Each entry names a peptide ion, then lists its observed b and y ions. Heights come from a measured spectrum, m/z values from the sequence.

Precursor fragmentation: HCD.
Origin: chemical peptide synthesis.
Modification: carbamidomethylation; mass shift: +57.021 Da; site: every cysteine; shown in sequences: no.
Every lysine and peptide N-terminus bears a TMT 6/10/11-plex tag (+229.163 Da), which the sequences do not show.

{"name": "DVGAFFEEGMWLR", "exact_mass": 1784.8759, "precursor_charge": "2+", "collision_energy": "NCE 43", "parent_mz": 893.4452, "data": [[175.119, 64, "y1"], [288.203, 8, "y2"], [345.197, 100, "b1"], [444.266, 21, "b2"], [474.282, 7, "y3"], [501.287, 38, "b3"], [572.324, 54, "b4"], [605.323, 3, "y4"], [662.344, 29, "y5"], [719.393, 52, "b5"], [791.387, 15, "y6"], [866.461, 20, "b6"], [920.429, 3, "y7"], [995.504, 16, "b7"], [1067.498, 5, "y8"], [1124.546, 8, "b8"], [1181.568, 19, "b9"], [1214.566, 5, "y9"], [1285.603, 4, "y10"], [1312.608, 2, "b10"], [1342.625, 8, "y11"], [1441.693, 14, "y12"]]}

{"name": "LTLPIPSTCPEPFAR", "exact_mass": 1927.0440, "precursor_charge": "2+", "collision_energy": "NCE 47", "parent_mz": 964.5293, "data": [[175.119, 38, "y1"], [246.156, 6, "y2"], [343.254, 100, "b1"], [393.224, 2, "y3"], [444.302, 91, "b2"], [490.277, 51, "y4"], [557.386, 35, "b3"], [654.439, 6, "b4"], [716.373, 8, "y6"], [767.523, 7, "b5"], [876.403, 3, "y7"], [977.451, 1, "y8"], [1064.483, 1, "y9"], [1161.536, 6, "y10"], [1371.673, 3, "y12"]]}

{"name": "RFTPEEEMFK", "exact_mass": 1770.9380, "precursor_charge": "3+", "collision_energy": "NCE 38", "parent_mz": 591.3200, "data": [[193.639, 9, "b1++"], [262.176, 4, "y2++"], [317.697, 5, "b3++"], [366.224, 8, "b4++"], [376.276, 83, "y1"], [386.271, 8, "b1"], [430.745, 34, "b5++"], [495.266, 41, "b6++"], [523.344, 100, "y2"], [533.340, 3, "b2"], [559.788, 72, "b7++"], [569.786, 3, "y7++"], [625.308, 19, "b8++"], [634.387, 6, "b3"], [654.385, 52, "y3"], [698.842, 6, "b9++"], [783.427, 25, "y4"], [860.483, 9, "b5"], [912.470, 11, "y5"], [989.525, 12, "b6"], [1118.568, 12, "b7"], [1138.565, 5, "y7"], [1249.608, 3, "b8"]]}

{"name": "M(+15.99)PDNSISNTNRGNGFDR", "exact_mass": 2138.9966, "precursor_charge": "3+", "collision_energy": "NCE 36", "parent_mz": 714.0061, "data": [[175.119, 100, "y1"], [290.146, 3, "y2"], [377.206, 22, "b1"], [468.226, 5, "y8++"], [494.236, 7, "y4"], [518.750, 3, "y9++"], [575.771, 3, "y10++"], [589.285, 7, "b3"], [608.279, 3, "y5"], [619.287, 3, "y11++"], [665.300, 20, "y6"], [675.829, 5, "y12++"], [703.328, 10, "b4"], [719.345, 5, "y13++"], [738.359, 2, "b11++"], [776.367, 73, "y14++"], [790.360, 15, "b5"], [833.880, 5, "y15++"], [852.402, 3, "b14++"], [882.406, 97, "y16++"], [903.444, 10, "b6"], [983.450, 10, "b16++"], [990.476, 2, "b7"]]}

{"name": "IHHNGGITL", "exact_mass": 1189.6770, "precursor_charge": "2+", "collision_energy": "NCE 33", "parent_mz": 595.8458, "data": [[132.102, 2, "y1"], [233.150, 12, "y2"], [343.254, 6, "b1"], [366.211, 22, "b4++"], [394.722, 18, "b5++"], [423.233, 100, "b6++"], [479.775, 48, "b7++"], [480.313, 15, "b2"], [530.298, 15, "b8++"], [617.372, 12, "b3"], [711.378, 4, "y7"], [731.415, 4, "b4"], [788.436, 1, "b5"], [845.458, 6, "b6"], [848.437, 2, "y8"], [958.542, 5, "b7"]]}

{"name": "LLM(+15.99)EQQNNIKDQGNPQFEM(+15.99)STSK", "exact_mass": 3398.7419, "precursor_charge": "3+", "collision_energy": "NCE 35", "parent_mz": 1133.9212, "data": [[343.254, 100, "b1"], [376.276, 47, "y1"], [456.338, 72, "b2"], [463.308, 56, "y2"], [564.355, 42, "y3"], [603.374, 16, "b3"], [650.326, 23, "y9++"], [651.387, 56, "y4"], [732.416, 19, "b4"], [798.423, 14, "y5"], [843.984, 19, "b10++"], [860.475, 14, "b5"], [901.498, 60, "b11++"], [927.465, 19, "y6"], [965.527, 16, "b12++"], [988.534, 12, "b6"], [994.038, 14, "b13++"], [1036.030, 12, "y14++"], [1051.059, 67, "b14++"], [1074.534, 28, "y7"], [1092.572, 9, "y15++"], [1099.586, 5, "b15++"], [1102.576, 9, "b7"], [1149.594, 12, "y16++"], [1163.615, 19, "b16++"], [1202.592, 5, "y8"], [1206.615, 9, "y17++"], [1216.619, 14, "b8"], [1237.149, 12, "b17++"], [1270.644, 9, "y18++"], [1299.645, 47, "y9"], [1301.670, 16, "b18++"], [1329.703, 14, "b9"], [1334.674, 5, "y19++"], [1413.688, 5, "y10"], [1470.710, 9, "y11"], [1598.768, 9, "y12"], [1713.795, 5, "y13"]]}

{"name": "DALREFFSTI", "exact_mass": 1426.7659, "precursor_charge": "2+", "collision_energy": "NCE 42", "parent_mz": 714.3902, "data": [[132.102, 30, "y1"], [233.150, 58, "y2"], [345.197, 93, "b1"], [407.735, 49, "b5++"], [416.234, 72, "b2"], [481.269, 33, "b6++"], [529.318, 95, "b3"], [554.803, 33, "b7++"], [598.319, 28, "b8++"], [614.318, 9, "y5"], [648.843, 26, "b9++"], [685.419, 7, "b4"], [899.462, 12, "y7"], [961.530, 9, "b6"], [1012.546, 12, "y8"], [1083.583, 100, "y9"]]}

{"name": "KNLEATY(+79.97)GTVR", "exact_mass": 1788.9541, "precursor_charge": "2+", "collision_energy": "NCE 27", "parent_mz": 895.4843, "data": [[175.119, 100, "y1"], [274.187, 18, "y2"], [432.257, 12, "y4"], [507.821, 4, "b5++"], [587.428, 48, "b1"], [675.286, 7, "y5"], [701.471, 25, "b2"], [776.334, 11, "y6"], [808.428, 19, "b10++"], [814.555, 22, "b3"], [847.371, 60, "y7"], [943.598, 53, "b4"], [976.414, 12, "y8"], [1014.635, 7, "b5"], [1089.498, 12, "y9"], [1203.541, 15, "y10"], [1615.850, 7, "b10"]]}